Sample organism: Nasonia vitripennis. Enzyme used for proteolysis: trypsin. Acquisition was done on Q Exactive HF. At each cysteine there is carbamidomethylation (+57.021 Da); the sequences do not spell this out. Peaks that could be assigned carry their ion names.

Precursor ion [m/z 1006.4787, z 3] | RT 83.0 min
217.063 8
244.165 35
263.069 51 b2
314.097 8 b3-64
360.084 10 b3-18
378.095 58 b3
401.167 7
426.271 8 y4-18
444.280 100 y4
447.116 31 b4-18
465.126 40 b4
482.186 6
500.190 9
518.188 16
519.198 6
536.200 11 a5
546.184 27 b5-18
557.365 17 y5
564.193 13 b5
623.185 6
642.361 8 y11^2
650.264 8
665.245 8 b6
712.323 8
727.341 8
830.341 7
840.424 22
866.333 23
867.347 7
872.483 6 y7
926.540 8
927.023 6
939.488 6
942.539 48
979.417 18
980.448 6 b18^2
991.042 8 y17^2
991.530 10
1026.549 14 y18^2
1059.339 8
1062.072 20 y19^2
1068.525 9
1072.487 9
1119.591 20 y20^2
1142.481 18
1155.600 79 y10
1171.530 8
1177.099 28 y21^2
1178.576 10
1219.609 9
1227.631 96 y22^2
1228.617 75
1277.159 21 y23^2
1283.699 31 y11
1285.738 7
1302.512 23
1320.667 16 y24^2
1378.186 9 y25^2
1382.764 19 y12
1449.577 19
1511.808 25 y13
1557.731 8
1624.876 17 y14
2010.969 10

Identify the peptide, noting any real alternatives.
M[Oxidation]DDSVTDDAAENLLEVKPDAWEIPTVK - 0.99

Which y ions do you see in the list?
y4, y5, y7, y10, y11, y12, y13, y14, y17, y18, y19, y20, y21, y22, y23, y24 and y25.

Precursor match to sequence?
Theory gives m/z 1006.4814; the error is then -2.7 ppm.